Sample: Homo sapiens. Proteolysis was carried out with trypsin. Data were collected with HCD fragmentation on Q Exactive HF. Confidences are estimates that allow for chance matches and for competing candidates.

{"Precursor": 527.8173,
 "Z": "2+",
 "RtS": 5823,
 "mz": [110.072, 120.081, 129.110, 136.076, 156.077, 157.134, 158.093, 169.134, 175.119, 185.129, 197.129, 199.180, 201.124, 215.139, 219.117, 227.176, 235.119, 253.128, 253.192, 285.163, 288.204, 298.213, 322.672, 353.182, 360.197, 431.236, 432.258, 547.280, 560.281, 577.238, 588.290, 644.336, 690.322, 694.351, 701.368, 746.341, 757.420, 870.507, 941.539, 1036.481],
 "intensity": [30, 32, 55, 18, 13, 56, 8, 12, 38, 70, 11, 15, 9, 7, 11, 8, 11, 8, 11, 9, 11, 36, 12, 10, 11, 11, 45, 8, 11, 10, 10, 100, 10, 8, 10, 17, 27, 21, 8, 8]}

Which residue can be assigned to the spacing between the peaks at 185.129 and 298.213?
Taking the difference yields 113.084, in agreement with leucine or isoleucine (L/I), residue mass 113.084.

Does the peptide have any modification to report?
No, there is none to report.

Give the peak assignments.
157.134 [a2] | 158.093 [y1-NH3] | 175.119 [y1] | 185.129 [b2] | 199.180 [internal IL-CO] | 201.124 [internal SL] | 227.176 [internal IL] | 288.204 [y2] | 298.213 [b3] | 322.672 [y6 2+] | 432.258 [y4] | 547.280 [y5] | 644.336 [y6] | 757.420 [y7] | 870.507 [y8] | 941.539 [y9]

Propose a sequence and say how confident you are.
IAILPDGSLR
Match probability: 0.99
Other contenders: n/a

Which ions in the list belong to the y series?
y1, y2, y4, y5, y6, y7, y8 and y9.

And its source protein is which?
Contactin-5 (CNTN5, O94779), residues 528 to 537.